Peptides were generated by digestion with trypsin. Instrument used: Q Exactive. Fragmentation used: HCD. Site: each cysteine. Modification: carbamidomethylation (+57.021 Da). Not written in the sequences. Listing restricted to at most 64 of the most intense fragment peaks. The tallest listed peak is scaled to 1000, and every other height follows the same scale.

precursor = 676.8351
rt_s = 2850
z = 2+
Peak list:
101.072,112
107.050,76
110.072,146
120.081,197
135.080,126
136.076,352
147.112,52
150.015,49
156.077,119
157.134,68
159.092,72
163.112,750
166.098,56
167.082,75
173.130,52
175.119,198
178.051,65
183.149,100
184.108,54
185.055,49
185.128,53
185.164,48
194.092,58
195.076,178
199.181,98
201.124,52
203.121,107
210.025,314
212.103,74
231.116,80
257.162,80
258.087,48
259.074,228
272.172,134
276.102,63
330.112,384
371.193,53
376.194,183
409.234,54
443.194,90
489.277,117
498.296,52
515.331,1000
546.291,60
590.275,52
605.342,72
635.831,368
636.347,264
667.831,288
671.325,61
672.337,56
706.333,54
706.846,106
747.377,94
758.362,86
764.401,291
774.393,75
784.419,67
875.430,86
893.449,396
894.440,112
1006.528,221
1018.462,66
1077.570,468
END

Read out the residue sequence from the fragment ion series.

Charge 2+ and m/z 676.8351 put the neutral mass of the precursor at 1351.656 Da.

y-ion series, C-terminus onward, starting at 19.018 (water plus a proton):
y1 175.119: +156.101 = R
y3 376.194: +201.075 = a mass that would fit N + S
y4 489.277: +113.083 = L/I
y5 636.347: +147.070 = F
y6 764.401: +128.054 = Q
y7 893.449: +129.048 = E
y8 1006.528: +113.079 = L/I
y9 1077.570: +71.042 = A
Step from the final y ion to the whole peptide (MH+): 275.09 = a mass that would fit M(+15.99) + Q

Sequence with mass gaps: [275.09 Da]ALEQFL[201.075 Da]R. I and L are not distinguished.

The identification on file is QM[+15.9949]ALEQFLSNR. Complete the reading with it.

QM[+15.9949] weighs 275.094, for the gap of 275.09.
SN weighs 201.075, for the gap of 201.075.
Whole peptide: calculated 1351.655 Da, measured 1351.656.

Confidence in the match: firm, 99%
Interpreted peaks: 175.119 [y(1)] | 376.194 [y(3)] | 489.277 [y(4)] | 636.347 [y(5)] | 764.401 [y(6)] | 893.449 [y(7)] | 1006.528 [y(8)] | 1077.570 [y(9)] | 276.102 [b(2)] | 747.377 [y(6)-NH3] | 875.430 [y(7)-H2O] | 212.103 [b(2)-CH4SO] | 258.087 [b(2)-H2O] | 259.074 [b(2)-NH3] | 330.112 [b(3)-NH3] | 443.194 [b(4)-NH3] | 101.072 [a(1)] | 667.831 [precursor-H2O++] | 371.193 [int LEQ] | 120.081 [immonium F]